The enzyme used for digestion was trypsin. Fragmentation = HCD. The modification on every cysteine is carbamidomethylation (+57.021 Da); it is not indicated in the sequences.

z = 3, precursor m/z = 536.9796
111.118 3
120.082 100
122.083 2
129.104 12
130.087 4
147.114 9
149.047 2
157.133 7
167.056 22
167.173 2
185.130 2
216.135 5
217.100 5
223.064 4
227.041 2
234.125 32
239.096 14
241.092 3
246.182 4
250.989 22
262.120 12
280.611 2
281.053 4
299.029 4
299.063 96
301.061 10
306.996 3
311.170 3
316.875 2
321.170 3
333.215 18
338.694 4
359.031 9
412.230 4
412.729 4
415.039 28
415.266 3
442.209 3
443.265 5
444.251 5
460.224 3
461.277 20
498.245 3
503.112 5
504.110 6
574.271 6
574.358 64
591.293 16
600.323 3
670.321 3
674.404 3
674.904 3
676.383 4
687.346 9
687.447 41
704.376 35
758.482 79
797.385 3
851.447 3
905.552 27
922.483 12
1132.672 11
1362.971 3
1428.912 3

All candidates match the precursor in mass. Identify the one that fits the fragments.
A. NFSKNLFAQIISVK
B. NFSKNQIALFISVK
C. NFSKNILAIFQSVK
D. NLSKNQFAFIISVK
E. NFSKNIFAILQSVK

It is E, NFSKNIFAILQSVK. Matches among the b and y ions: 13 for A, 7 for B, 10 for C, 4 for D and 15 for E.

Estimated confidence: secure
Peak assignments: F immonium = 120.082, y7 = 758.482, y5 = 574.358, y6 = 687.447, b6 = 704.376, a2 = 234.125, y8 = 905.552, y4 = 461.277, y3 = 333.215, b5 = 591.293, b2 = 262.120, b8 = 922.483, y1-H2O = 129.104, y10 = 1132.672, b6-NH3 = 687.346, y1 = 147.114, internal AI-CO = 157.133, b5-NH3 = 574.271, y4-NH3 = 444.251, y4-H2O = 443.265, internal SK = 216.135, y2 = 246.182, y1-NH3 = 130.087, a6 = 676.383, y12 2+ M+1 = 674.904, y12 2+ = 674.404, b7 = 851.447, b4-NH3 = 460.224, internal AI = 185.130